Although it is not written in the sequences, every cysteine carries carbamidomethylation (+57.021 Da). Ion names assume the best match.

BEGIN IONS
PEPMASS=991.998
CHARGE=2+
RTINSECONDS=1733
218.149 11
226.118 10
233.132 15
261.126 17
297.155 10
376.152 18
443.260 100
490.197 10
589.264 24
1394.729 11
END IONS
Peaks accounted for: [(218.149, "y2 +AK"), (443.260, "y4 +PQ"), (1394.729, "y12"), (261.126, "b2 +M[Oxidation]L"), (376.152, "b3 +D"), (490.197, "b4 +N"), (589.264, "b5 +V"), (233.132, "a2"), (226.118, "int(PQ)"), (297.155, "int(PQA)")]
Best candidate: M[Oxidation]LDNVIDINYYAVPQAK
Probability: 0.90
Modifications: oxidation on M1
Chemical formula: C89H139N21O28S
Calculated mass: 1981.9819 Da
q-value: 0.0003
Measured neutral mass: 1981.981 Da
Residues whose order the peaks leave open: M1-L2, I6-V13, P14-Q15, A16-K17

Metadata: Conditions of this sample: material: biological traces on historical clothing; extract: SDS-PAGE single band, trypsin digest. Proteolysis: trypsin. Instrument | Orbitrap Astral.